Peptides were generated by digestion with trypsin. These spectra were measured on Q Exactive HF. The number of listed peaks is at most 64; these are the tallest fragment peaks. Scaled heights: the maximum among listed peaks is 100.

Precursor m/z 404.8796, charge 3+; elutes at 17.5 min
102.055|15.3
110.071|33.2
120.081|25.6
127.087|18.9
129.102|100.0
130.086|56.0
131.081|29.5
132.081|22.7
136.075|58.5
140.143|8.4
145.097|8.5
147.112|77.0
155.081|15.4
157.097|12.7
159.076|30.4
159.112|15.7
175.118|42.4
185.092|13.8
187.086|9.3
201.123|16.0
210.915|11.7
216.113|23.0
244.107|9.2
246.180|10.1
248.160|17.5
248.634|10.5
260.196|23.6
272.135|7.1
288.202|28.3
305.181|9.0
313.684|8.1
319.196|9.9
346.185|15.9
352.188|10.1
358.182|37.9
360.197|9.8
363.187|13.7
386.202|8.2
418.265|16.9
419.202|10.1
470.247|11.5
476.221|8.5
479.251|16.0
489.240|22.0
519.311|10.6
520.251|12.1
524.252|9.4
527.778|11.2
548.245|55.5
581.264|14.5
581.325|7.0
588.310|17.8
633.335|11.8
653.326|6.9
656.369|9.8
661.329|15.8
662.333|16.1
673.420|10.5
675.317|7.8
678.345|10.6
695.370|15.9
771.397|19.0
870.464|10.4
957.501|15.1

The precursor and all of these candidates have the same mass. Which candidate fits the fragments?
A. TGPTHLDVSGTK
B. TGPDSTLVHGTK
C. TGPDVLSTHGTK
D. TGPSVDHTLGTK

The answer is TGPSVDHTLGTK, option D.

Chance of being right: 99%
Peak identities: y1 +K 147.112; y2 +T 248.160; y3 +G 305.181; y4 +L 418.265; y5 +T 519.311; y6 +H 656.369; y7 +D 771.397; y7 2+ 386.202; y8 +V 870.464; y9 +S 957.501; y9 2+ 479.251; y10 2+ +P 527.778; y10 3+ 352.188; b2 +TG 159.076; y1-H2O 129.102; y1-NH3 130.086; y4-NH3 2+ 201.123; y9-H2O 2+ 470.247; a2 131.081; immonium H 110.071